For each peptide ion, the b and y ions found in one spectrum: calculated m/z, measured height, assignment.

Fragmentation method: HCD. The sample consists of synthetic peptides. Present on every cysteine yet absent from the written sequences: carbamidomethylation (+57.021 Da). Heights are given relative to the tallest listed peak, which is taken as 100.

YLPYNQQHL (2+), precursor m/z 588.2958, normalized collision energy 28
269.161 → 4 "y2"
277.155 → 11 "b2"
397.219 → 2 "y3"
450.222 → 100 "y7 2+"
506.764 → 4 "y8 2+"
525.278 → 2 "y4"
639.321 → 15 "y5"
802.384 → 12 "y6"
899.437 → 63 "y7"

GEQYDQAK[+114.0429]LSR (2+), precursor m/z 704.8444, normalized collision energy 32
175.119 → 14 "y1"
187.071 → 31 "b2"
262.151 → 30 "y2"
315.130 → 48 "b3"
375.235 → 40 "y3"
478.193 → 4 "b4"
547.783 → 6 "y8 2+"
593.220 → 4 "b5"
617.373 → 43 "y4"
688.410 → 52 "y5"
792.316 → 4 "b7"
816.469 → 59 "y6"
931.496 → 100 "y7"
1034.454 → 4 "b8"
1094.559 → 83 "y8"
1222.617 → 16 "y9"

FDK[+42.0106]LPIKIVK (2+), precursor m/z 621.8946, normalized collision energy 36
147.113 → 18 "y1"
246.181 → 13 "y2"
263.103 → 9 "b2"
349.252 → 2 "y6 2+"
359.265 → 12 "y3"
433.208 → 100 "b3"
487.360 → 17 "y4"
490.847 → 4 "y8 2+"
546.292 → 9 "b4"
548.360 → 4 "y9 2+"
600.444 → 4 "y5"
643.345 → 4 "b5"
697.497 → 86 "y6"
756.429 → 4 "b6"
810.581 → 21 "y7"
884.524 → 2 "b7"
980.687 → 9 "y8"
997.608 → 6 "b8"
1095.714 → 6 "y9"
1096.677 → 3 "b9"

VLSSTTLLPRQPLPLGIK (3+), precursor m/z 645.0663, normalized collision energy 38
147.113 → 70 "y1"
213.160 → 76 "b2"
260.197 → 23 "y2"
300.192 → 10 "b3"
317.218 → 56 "y3"
430.302 → 4 "y4"
527.355 → 83 "y5"
559.856 → 26 "y10 2+"
616.398 → 18 "y11 2+"
672.940 → 11 "y12 2+"
723.464 → 19 "y13 2+"
737.492 → 12 "y7"
773.988 → 15 "y14 2+"
817.504 → 17 "y15 2+"
861.020 → 45 "y16 2+"
1021.652 → 5 "y9"
1118.704 → 100 "y10"
1196.700 → 5 "b11"
1231.788 → 26 "y11"
1344.873 → 9 "y12"
1445.920 → 5 "y13"

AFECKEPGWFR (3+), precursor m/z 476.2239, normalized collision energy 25
175.119 → 3 "y1"
219.113 → 33 "b2"
322.187 → 12 "y2"
331.674 → 32 "y5 2+"
348.155 → 3 "b3"
383.165 → 3 "b6 2+"
460.243 → 9 "y7 2+"
508.186 → 1 "b4"
508.267 → 12 "y3"
540.258 → 57 "y8 2+"
565.288 → 18 "y4"
604.779 → 100 "y9 2+"
636.281 → 2 "b5"
662.341 → 80 "y5"
678.314 → 30 "y10 2+"
765.324 → 12 "b6"
791.383 → 18 "y6"
919.478 → 8 "y7"

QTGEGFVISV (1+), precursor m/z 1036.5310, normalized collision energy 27
205.118 → 5 "y2"
230.114 → 5 "b2"
287.135 → 3 "b3"
318.202 → 5 "y3"
416.178 → 17 "b4"
473.199 → 10 "b5"
564.339 → 3 "y5"
620.267 → 36 "b6"
621.361 → 4 "y6"
719.336 → 100 "b7"
750.403 → 3 "y7"
807.425 → 16 "y8"
832.420 → 86 "b8"
908.472 → 4 "y9"
919.452 → 25 "b9"

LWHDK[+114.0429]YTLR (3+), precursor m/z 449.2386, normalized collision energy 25
175.119 → 6 "y1"
276.661 → 1 "y4 2+"
288.203 → 7 "y2"
300.171 → 7 "b2"
389.251 → 28 "y3"
397.701 → 4 "b5 2+"
397.730 → 3 "y5 2+"
437.230 → 9 "b3"
455.243 → 4 "y6 2+"
479.233 → 4 "b6 2+"
523.773 → 51 "y7 2+"
552.314 → 21 "y4"
586.298 → 1 "b8 2+"
616.812 → 100 "y8 2+"
794.452 → 3 "y5"
909.479 → 10 "y6"

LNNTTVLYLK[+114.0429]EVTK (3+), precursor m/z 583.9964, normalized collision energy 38
147.113 → 27 "y1"
228.134 → 32 "b2"
248.160 → 39 "y2"
342.177 → 8 "b3"
347.229 → 26 "y3"
443.225 → 3 "b4"
476.271 → 49 "y4"
497.782 → 5 "y7 2+"
544.273 → 5 "b5"
643.341 → 9 "b6"
718.409 → 100 "y5"
756.425 → 3 "b7"
831.493 → 81 "y6"
994.557 → 71 "y7"
1107.641 → 40 "y8"
1206.709 → 11 "y9"
1307.757 → 8 "y10"

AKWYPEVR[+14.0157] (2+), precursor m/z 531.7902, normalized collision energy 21
189.135 → 2 "y1"
200.139 → 56 "b2"
288.203 → 13 "y2"
386.219 → 17 "b3"
432.224 → 4 "y6 2+"
496.272 → 12 "y7 2+"
514.298 → 45 "y4"
549.282 → 20 "b4"
677.362 → 39 "y5"
775.377 → 8 "b6"
863.441 → 100 "y6"
874.446 → 1 "b7"

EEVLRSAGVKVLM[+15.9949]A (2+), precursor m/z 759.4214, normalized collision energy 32
237.090 → 79 "y2"
259.092 → 21 "b2"
350.174 → 58 "y3"
358.161 → 12 "b3"
449.243 → 9 "y4"
471.245 → 3 "b4"
535.304 → 12 "b10 2+"
577.338 → 18 "y5"
584.838 → 94 "b11 2+"
630.379 → 9 "y12 2+"
641.380 → 52 "b12 2+"
694.900 → 3 "y13 2+"
714.378 → 6 "b6"
714.898 → 12 "b13 2+"
733.428 → 6 "y7"
785.415 → 15 "b7"
842.437 → 15 "b8"
891.497 → 3 "y9"
941.505 → 100 "b9"
1069.600 → 70 "b10"
1168.668 → 42 "b11"
1281.753 → 21 "b12"

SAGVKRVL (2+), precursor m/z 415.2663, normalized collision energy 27
132.102 → 4 "y1"
159.076 → 28 "b2"
216.098 → 27 "b3"
258.187 → 4 "y4 2+"
300.185 → 9 "b6 2+"
307.721 → 6 "y5 2+"
336.232 → 87 "y6 2+"
349.719 → 8 "b7 2+"
371.750 → 57 "y7 2+"
387.271 → 11 "y3"
515.366 → 64 "y4"
599.362 → 3 "b6"
614.435 → 12 "y5"
671.456 → 100 "y6"
742.493 → 7 "y7"